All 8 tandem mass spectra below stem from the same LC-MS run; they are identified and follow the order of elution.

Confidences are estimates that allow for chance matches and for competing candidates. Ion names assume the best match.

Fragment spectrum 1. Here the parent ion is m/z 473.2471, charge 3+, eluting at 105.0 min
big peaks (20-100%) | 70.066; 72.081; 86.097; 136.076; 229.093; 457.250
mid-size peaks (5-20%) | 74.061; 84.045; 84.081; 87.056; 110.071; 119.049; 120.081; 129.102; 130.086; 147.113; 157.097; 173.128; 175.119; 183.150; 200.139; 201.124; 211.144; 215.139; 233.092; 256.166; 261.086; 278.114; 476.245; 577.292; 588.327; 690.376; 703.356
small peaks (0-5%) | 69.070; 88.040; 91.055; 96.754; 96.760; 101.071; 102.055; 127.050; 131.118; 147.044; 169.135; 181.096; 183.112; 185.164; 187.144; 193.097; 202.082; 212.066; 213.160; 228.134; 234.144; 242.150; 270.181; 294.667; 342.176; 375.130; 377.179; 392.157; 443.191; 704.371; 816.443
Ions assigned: 70.066 Imm-P, 74.061 y1^2, 84.081 Imm-K-17, 86.097 Imm-L/I, 87.056 Imm-N, 88.040 Imm-D, 129.102 y1-18, 130.086 y1-17, 136.076 Imm-Y, 147.113 y1, 183.150 internal-IP-28, 200.139 internal-NI-28, 211.144 internal-IP, 228.134 internal-NI, 229.093 internal-NN, 261.086 b2-17, 278.114 b2, 294.667 y5^2, 342.176 internal-NNI, 375.130 b3-17, 392.157 b3, 457.250 y8^2, 588.327 y5, 703.356 y6, 816.443 y7
Likeliest peptide: YNNIPLDGRPMK [0.99]

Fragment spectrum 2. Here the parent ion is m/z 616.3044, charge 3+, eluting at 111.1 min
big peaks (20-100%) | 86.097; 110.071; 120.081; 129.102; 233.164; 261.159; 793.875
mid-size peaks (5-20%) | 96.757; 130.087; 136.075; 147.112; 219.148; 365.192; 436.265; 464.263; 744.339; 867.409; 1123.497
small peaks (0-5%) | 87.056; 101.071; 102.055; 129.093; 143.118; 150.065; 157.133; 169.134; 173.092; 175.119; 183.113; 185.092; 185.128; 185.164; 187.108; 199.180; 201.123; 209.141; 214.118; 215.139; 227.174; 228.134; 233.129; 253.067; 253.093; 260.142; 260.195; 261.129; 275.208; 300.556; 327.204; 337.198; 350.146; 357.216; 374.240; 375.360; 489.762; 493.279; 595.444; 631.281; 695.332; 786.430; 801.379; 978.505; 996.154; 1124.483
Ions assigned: 86.097 Imm-L/I, 110.071 Imm-H, 120.081 Imm-F, 129.102 y1-18, 130.087 y1-17, 147.112 y1, 214.118 internal-VGG, 228.134 internal-GGL, 233.164 a2, 260.142 internal-MK, 261.159 b2, 275.208 y2, 327.204 internal-VGGL, 350.146 internal-HPD, 365.192 internal-GGLH, 493.279 y4, 695.332 y6, 744.339 y14^2, 793.875 y15^2, 867.409 y16^2, 1123.497 y10
Likeliest peptide: IFVGGLHPDTDSDSMKK [0.99]

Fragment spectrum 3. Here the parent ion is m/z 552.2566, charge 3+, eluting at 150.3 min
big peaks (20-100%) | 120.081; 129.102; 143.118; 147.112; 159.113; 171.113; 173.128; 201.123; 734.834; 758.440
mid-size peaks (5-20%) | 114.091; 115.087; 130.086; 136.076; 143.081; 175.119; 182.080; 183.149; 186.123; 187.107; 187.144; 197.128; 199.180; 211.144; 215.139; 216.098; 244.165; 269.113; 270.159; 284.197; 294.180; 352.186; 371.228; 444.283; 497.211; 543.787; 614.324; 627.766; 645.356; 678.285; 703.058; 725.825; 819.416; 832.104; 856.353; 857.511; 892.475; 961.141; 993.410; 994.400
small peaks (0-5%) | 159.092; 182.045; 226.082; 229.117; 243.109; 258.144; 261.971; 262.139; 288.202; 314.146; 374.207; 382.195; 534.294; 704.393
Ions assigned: 120.081 Imm-F, 129.102 y1-18, 130.086 y1-17, 147.112 y1, 159.113 a2, 187.107 b2, 262.139 y2, 497.211 y9^2, 627.766 y11^2, 678.285 y12^2, 725.825 y13-18^2, 734.834 y13^2, 856.353 y8, 993.410 y9
Likeliest peptide: SVLTNFHGMSMTSDK [0.99]

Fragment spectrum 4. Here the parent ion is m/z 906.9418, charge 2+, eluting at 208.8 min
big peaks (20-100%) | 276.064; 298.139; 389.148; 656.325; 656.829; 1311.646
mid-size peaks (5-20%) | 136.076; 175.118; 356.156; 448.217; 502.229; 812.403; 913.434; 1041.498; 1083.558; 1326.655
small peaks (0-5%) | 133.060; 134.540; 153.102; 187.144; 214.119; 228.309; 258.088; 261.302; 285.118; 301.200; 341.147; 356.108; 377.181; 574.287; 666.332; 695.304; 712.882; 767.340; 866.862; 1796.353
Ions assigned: 175.118 y1, 214.119 internal-NV, 276.064 b2, 389.148 b3, 448.217 y8-18^2, 502.229 b4, 656.325 y12^2, 656.829 y12^2+i, 712.882 y13^2, 812.403 y7, 913.434 y8, 1083.558 y10, 1311.646 y12
Likeliest peptide: DC[Carbamidomethyl]LIPMGITSENVAHR [0.90]

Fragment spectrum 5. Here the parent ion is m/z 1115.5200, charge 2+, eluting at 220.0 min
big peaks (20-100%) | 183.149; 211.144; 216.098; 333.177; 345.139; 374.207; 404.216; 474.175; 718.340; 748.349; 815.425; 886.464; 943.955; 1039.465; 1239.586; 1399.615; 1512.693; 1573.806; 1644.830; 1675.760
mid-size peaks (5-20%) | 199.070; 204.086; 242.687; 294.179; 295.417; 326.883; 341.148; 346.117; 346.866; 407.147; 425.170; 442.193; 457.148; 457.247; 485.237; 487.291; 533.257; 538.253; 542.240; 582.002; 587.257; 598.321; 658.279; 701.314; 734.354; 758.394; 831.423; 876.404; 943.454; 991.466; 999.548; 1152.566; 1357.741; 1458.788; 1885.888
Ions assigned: 183.149 internal-PL-28, 199.070 b2-17, 211.144 internal-PL, 216.098 b2, 333.177 y3, 341.148 internal-NEP, 345.139 b3, 374.207 internal-PLY, 404.216 y4, 425.170 b4-17, 442.193 b4, 487.291 internal-PLYL, 533.257 y5, 538.253 b5-17, 701.314 b6-17, 718.340 b6, 734.354 internal-PLYLC[Carbamidomethyl]S, 748.349 y7, 831.423 b7, 876.404 y8, 943.454 y16^2, 991.466 b8, 1039.465 y9, 1152.566 y10, 1239.586 y11, 1399.615 y12, 1512.693 y13, 1675.760 y14, 1885.888 y16
Likeliest peptide: TNEPLYLC[Carbamidomethyl]SIYQSQEAGEK [0.99]

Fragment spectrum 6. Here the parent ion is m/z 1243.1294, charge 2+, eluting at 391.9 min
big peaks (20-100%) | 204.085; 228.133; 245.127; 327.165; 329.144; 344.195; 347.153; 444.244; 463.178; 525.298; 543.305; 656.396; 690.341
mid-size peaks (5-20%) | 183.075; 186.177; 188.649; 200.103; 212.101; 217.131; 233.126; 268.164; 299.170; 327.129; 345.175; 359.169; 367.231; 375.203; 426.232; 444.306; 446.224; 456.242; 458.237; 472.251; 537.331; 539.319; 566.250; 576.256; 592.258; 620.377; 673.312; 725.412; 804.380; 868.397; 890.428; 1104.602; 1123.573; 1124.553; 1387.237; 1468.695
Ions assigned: 200.103 internal-QA, 212.101 internal-PN, 217.131 internal-PF-28, 228.133 internal-VQ, 245.127 internal-PF, 299.170 internal-IAN, 327.129 internal-PND, 327.165 b4-18, 329.144 y3-18, 344.195 internal-PFV, 345.175 b4, 347.153 y3, 359.169 internal-NPF, 375.203 internal-FVQ, 426.232 b5-18, 444.244 b5, 446.224 y4, 458.237 internal-NPFV, 472.251 internal-PFVQ, 525.298 b6-18, 543.305 b6, 576.256 y5-17, 656.396 b7, 673.312 y6-17, 690.341 y6, 725.412 b8-18, 804.380 y7
Likeliest peptide: GTSVVVISPNDGIEEIANPFVQAE [0.90]

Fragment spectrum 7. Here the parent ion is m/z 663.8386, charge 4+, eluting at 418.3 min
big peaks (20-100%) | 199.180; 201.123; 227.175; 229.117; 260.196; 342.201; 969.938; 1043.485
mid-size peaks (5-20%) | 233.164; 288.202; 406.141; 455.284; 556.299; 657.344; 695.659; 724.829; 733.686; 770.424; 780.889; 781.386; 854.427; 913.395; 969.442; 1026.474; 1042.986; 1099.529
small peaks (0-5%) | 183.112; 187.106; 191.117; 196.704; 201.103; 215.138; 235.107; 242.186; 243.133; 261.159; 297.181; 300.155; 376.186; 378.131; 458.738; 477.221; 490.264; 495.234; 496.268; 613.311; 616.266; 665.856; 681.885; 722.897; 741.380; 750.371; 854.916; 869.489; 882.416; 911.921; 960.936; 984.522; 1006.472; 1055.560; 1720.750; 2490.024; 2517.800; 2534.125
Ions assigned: 199.180 internal-LL-28, 201.123 a2, 227.175 internal-LL, 229.117 b2, 233.164 internal-LF-28, 235.107 internal-FS, 242.186 y2-18, 260.196 y2, 261.159 internal-LF, 342.201 b3, 376.186 internal-LFD, 378.131 internal-FDD, 455.284 b4, 695.659 y17^3, 780.889 y13^2, 781.386 y13^2+i, 854.427 y14^2, 960.936 y16-17^2, 969.442 y16^2, 969.938 y16^2+i, 1042.986 y17^2, 1043.485 y17^2+i, 1099.529 y18^2
Likeliest peptide: DLLILFDDFSHASQQIYRDDIK [0.90]

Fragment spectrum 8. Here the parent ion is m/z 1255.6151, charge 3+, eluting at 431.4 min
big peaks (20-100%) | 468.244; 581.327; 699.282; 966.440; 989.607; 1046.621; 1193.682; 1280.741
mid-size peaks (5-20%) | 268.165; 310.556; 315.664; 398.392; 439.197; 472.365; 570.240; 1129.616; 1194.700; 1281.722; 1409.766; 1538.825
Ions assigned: 268.165 internal-PAV, 439.197 b4, 468.244 y4, 570.240 b5, 581.327 y5, 699.282 b6, 966.440 b9, 989.607 y9, 1046.621 y10, 1193.682 y11, 1280.741 y12, 1409.766 y13, 1538.825 y14
Likeliest peptide: SGFFMEPAVLTNVADDNYAAIEESFGPVLVISSFK [0.90]

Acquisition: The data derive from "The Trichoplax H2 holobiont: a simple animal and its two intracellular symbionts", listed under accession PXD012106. The analysed material came from Trichoplax sp. H2. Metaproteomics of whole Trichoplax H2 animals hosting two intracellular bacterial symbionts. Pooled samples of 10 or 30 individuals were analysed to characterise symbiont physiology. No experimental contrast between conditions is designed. Sample details: material: whole animals. Digestion enzyme: trypsin. Recorded with HCD fragmentation (instrument: Q Exactive).